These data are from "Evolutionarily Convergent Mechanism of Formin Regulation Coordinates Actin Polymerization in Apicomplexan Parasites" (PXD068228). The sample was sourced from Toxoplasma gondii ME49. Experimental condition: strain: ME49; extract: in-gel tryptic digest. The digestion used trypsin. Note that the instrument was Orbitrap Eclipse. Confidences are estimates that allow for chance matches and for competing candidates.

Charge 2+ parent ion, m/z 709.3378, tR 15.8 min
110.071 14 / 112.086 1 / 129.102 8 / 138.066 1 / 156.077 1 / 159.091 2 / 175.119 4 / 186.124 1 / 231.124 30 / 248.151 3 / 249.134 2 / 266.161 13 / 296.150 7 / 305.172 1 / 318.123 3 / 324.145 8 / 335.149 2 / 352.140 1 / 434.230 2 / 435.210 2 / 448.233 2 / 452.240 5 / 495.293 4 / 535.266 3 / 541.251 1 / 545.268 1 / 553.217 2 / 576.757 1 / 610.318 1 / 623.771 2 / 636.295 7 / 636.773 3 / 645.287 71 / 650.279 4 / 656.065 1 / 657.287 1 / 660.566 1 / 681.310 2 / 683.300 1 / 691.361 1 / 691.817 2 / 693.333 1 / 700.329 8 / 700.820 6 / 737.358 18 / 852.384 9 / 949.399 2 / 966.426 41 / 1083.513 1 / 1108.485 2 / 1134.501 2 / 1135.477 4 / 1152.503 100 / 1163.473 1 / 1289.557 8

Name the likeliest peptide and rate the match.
{"KHWNDTTSIC(cam)R": "99%"}

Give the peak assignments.
175.12 (y1) | 335.15 (y2) | 448.23 (y3) | 535.27 (y4) | 737.36 (y6) | 852.38 (y7) | 966.43 (y8) | 1152.50 (y9) | 576.76 (y9 2+) | 1289.56 (y10) | 645.29 (y10 2+) | 266.16 (b2) | 452.24 (b3) | 681.31 (b5) | 1083.51 (b9) | 318.12 (y2-NH3) | 949.40 (y8-NH3) | 1134.50 (y9-H2O) | 1135.48 (y9-NH3) | 636.77 (y10-NH3 2+) | 248.15 (b2-H2O) | 249.13 (b2-NH3) | 434.23 (b3-H2O) | 435.21 (b3-NH3) | 700.33 (precursor-H2O 2+) | 700.82 (precursor-NH3 2+) | 296.15 (int(HW-CO)) | 324.15 (int(HW)) | 553.22 (int(HWND)) | 110.07 (H immonium) | 112.09 (R-NH3 immonium) | 159.09 (W immonium)

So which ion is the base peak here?
The m/z 1152.503 peak is y9, meaning the last 9 residues (WNDTTSICR), charge 1+.